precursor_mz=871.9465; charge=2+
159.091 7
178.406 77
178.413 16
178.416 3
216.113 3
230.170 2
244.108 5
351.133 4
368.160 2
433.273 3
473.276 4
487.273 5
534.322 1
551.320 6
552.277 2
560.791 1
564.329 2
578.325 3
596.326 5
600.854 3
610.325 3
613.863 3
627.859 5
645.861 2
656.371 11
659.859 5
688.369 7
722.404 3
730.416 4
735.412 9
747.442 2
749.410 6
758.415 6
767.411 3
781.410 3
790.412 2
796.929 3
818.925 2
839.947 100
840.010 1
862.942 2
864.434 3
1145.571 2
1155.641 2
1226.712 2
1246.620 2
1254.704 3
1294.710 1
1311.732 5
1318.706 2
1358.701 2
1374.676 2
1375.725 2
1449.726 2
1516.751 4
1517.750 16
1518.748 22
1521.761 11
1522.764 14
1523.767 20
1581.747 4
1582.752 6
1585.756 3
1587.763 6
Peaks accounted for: 368.160 is y2 +WY | 433.273 is b1 +(tmtpro)-Q | 534.322 is b2 +T | 747.442 is b4 +GR | 487.273 is b6^2 +PE | 560.791 is b7^2 +M(ox) | 610.325 is b8^2 +V | 1318.706 is b9 +V | 659.859 is b9^2 | 1375.725 is b10 +G | 688.369 is b10^2 | 781.410 is b11^2 +W | 1145.571 is y10-CH4SO | 1246.620 is y11-CH4SO | 730.416 is b4-NH3 | 552.277 is b7-NH3^2 | 1155.641 is b8-CH4SO | 1254.704 is b9-CH4SO | 1311.732 is b10-CH4SO | 1358.701 is b10-NH3 | 839.947 is parent-CH4SO^2 | 862.942 is parent-H2O^2 | 159.091 is immonium W
Putative IDs:
1. (tmtpro)-QTGRPEM(ox)VVGWY (90%)
Modifications: a TMTpro tag on the N-terminus and oxidation on M7; Chemical formula: C72[13C]7H120N18[15N]2O22S; Calculated mass: 1741.8782 Da; Matched intensity: 35%; Backbone bonds with an ion: 9 of 11; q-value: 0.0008; Organism: Homo sapiens; Measured neutral mass: 1741.878 Da; Residues the ladder does not order: G3-R4, P5-E6

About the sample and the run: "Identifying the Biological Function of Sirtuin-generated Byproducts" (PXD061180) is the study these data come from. Taxon: Homo sapiens. Sample details: strain: HCT116; material: cell lysate; extract: soluble fraction after 48-58 °C heat gradient; multiplexed treatments: water control, O-acetyl-ADP-ribose, ADP-ribose, nicotinamide, NAD, AMP (1 mM each). Digestion: trypsin. The spectra come from Orbitrap Fusion Lumos, and fragmentation was by HCD.